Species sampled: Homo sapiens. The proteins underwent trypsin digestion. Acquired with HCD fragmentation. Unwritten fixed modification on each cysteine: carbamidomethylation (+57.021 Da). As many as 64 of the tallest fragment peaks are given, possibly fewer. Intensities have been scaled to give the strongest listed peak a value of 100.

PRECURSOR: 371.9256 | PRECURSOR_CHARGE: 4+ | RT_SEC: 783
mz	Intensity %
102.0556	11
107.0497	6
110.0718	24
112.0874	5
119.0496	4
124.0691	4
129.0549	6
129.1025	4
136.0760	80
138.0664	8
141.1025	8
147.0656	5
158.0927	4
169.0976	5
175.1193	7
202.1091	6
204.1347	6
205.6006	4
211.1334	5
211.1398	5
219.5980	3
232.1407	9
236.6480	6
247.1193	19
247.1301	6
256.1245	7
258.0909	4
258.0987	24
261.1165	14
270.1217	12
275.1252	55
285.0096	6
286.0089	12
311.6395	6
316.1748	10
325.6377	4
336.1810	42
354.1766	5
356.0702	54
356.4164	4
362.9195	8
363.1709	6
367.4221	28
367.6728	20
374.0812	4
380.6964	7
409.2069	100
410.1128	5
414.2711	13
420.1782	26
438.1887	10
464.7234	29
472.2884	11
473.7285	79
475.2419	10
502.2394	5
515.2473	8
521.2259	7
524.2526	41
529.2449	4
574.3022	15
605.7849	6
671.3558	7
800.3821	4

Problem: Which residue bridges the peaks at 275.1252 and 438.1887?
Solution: gap=163.0635; residue=tyrosine (Y); residue mass=163.0633

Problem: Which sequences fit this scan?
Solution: HHYTEGERGWGR, confident, 99%

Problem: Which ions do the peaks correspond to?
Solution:
175.1193	y1
232.1407	y2
475.2419	y4
316.1748	y5(2+)
380.6964	y6(2+)
409.2069	y7(2+)
473.7285	y8(2+)
524.2526	y9(2+)
605.7849	y10(2+)
275.1252	b2
138.0664	b2(2+)
438.1887	b3
219.5980	b3(2+)
270.1217	b4(2+)
158.0927	y1-17
800.3821	y7-17
464.7234	y8-18(2+)
515.2473	y9-18(2+)
420.1782	b3-18
521.2259	b4-18
261.1165	b4-18(2+)
325.6377	b5-18(2+)
247.1301	a2
367.4221	parent-18(4+)
367.6728	parent-17(4+)
102.0556	Imm-E
110.0718	Imm-H
112.0874	Imm-R-17
136.0760	Imm-Y